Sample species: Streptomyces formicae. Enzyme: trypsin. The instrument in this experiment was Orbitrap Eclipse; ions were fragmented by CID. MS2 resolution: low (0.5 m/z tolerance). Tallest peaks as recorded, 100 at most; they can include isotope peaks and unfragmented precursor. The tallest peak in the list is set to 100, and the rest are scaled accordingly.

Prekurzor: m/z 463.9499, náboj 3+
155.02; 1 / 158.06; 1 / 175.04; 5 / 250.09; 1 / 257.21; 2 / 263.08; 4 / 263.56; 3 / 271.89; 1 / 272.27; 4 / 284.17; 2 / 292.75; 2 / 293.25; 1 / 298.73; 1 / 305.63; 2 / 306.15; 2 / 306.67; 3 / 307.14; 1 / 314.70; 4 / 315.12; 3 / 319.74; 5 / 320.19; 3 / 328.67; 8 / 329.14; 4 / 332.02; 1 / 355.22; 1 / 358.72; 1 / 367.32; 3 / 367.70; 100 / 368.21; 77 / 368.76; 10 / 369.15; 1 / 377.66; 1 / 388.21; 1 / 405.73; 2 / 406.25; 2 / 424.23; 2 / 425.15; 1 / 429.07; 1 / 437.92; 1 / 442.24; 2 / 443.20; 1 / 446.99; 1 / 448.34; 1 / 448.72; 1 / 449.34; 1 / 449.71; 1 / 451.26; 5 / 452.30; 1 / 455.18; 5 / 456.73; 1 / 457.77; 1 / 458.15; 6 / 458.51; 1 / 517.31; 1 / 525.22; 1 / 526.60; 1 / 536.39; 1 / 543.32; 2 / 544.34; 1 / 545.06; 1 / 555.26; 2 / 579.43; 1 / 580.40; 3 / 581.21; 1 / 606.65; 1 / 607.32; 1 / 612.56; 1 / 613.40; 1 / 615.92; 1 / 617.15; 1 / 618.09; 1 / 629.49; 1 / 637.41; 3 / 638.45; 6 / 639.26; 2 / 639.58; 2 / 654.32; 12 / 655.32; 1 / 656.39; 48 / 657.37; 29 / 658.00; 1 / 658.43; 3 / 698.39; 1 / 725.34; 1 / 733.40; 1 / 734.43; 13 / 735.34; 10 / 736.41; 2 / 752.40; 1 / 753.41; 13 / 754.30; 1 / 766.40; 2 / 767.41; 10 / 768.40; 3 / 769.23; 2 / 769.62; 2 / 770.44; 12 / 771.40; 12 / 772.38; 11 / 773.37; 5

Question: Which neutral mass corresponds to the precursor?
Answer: With 1.00728 as the proton mass, (m/z − 1.00728) × 3 = 1388.828 Da.

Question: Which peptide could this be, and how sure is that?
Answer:
* [TMTpro]-HTLPGEK[TMTpro] - 0.99

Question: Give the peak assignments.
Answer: b2^2 at 272.27; b3^2 at 328.67; y4^2 at 367.70; b1 at 442.24; y1 at 451.26; y1+i at 452.30; b2 at 543.32; y2 at 580.40; y2+i at 581.21; y3 at 637.41; b3-18 at 638.45; b3-18+i at 639.26; b3 at 656.39; y4 at 734.43; b4 at 753.41; b4+i at 754.30

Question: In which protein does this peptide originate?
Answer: RNA methyltransferase, TrmA family (KY5_6029, A0A291QHQ1), residues 56 to 62.

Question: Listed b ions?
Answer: b1, b2, b3 and b4.

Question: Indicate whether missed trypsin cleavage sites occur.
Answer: No, none.